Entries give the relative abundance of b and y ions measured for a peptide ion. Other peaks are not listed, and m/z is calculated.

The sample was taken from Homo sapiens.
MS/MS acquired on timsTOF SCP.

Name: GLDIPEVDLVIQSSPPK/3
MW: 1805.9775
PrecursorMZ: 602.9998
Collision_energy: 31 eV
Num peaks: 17
286.140 52 b3
341.218 100 y3
378.716 42 y7++
399.224 40 b4
428.250 53 y4
496.277 14 b5
515.282 16 y5
625.319 41 b6
643.341 28 y6
704.888 39 y13++
756.425 25 y7
839.415 11 b8
855.493 29 y8
952.499 9 b9
968.578 27 y9
1051.567 30 b10
1083.604 19 y10

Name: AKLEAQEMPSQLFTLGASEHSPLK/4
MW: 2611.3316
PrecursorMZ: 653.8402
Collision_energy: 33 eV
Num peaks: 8
385.706 92 b7++
463.241 100 y9++
519.783 98 y10++
643.841 70 y12++
700.383 90 y13++
710.383 74 y6
770.404 72 b7
856.454 58 y16++

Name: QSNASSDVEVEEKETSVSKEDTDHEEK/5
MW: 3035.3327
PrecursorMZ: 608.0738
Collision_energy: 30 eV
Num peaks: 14
401.178 98 b4
405.198 50 y3
488.210 52 b5
542.257 54 y4
575.242 73 b6
609.268 96 y10++
690.269 87 b7
702.318 8 y12++
758.332 50 y6
766.839 8 b14++
817.363 90 y14++
873.358 29 y7
945.932 72 y16++
1010.453 100 y17++